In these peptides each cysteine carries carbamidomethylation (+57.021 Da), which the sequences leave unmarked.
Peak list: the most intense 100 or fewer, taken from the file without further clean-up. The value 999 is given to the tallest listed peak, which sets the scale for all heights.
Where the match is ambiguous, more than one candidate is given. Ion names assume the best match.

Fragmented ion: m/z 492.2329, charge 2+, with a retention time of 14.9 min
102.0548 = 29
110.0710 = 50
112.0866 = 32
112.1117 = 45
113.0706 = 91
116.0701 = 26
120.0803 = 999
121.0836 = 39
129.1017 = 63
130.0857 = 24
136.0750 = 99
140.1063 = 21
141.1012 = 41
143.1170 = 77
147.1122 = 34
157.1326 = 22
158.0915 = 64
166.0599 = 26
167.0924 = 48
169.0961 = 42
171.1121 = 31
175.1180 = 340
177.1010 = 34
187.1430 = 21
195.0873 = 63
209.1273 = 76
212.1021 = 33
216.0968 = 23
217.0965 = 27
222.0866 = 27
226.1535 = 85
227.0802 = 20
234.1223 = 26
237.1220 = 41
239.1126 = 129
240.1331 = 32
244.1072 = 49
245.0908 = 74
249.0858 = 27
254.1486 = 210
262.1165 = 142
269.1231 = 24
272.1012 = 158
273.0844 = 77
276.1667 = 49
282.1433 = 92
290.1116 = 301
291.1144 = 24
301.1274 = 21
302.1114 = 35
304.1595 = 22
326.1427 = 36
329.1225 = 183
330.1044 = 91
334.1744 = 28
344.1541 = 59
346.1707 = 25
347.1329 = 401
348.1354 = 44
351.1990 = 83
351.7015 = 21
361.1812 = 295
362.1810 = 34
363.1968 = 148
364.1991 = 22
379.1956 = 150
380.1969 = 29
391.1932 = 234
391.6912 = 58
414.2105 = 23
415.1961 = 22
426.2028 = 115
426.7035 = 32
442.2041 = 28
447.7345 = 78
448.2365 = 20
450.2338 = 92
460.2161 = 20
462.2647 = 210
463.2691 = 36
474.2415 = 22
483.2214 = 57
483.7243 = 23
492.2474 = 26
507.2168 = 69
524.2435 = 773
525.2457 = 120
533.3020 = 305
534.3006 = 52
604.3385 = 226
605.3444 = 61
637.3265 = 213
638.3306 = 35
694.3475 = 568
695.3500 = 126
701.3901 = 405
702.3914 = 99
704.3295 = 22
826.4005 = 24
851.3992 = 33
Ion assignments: 175.1180 [y1 +R], 304.1595 [y2 +E], 361.1812 [y3 +G], 524.2435 [y4 +Y], 637.3265 [y5 +L], 694.3475 [y6 +G], 290.1116 [b2 +[+27.9949]-NF], 347.1329 [b3 +G], 460.2161 [b4 +L], 158.0915 [y1-NH3], 344.1541 [y3-NH3], 507.2168 [y4-NH3], 272.1012 [b2-H2O], 273.0844 [b2-NH3], 329.1225 [b3-H2O], 330.1044 [b3-NH3], 442.2041 [b4-H2O], 262.1165 [a2], 483.2214 [p-H2O^2+], 143.1170 [internal GL-CO], 171.1121 [internal GL], 334.1744 [internal GLY], 391.1932 [internal GLYG], 102.0548 [imm(E)], 112.0866 [imm(R-NH3)], 120.0803 [imm(F)], 136.0750 [imm(Y)], 121.0836 [imm(F) 13C], 291.1144 [b2 13C], 348.1354 [b3 13C], 362.1810 [y3 13C], 483.7243 [p-H2O^2+ 13C], 525.2457 [y4 13C], 638.3306 [y5 13C], 695.3500 [y6 13C]
Top hit: [+27.9949]-NFGLYGER
Confidence: tentative
Precursor neutral mass: 982.451 Da

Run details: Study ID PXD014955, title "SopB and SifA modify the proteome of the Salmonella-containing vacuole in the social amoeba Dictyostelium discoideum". Species in the dataset: Dictyostelium discoideum and Salmonella enterica subsp. enterica serovar Typhimurium str. 14028S. The proteins underwent trypsin digestion. MS2 spectra: HCD, acquired on Q Exactive.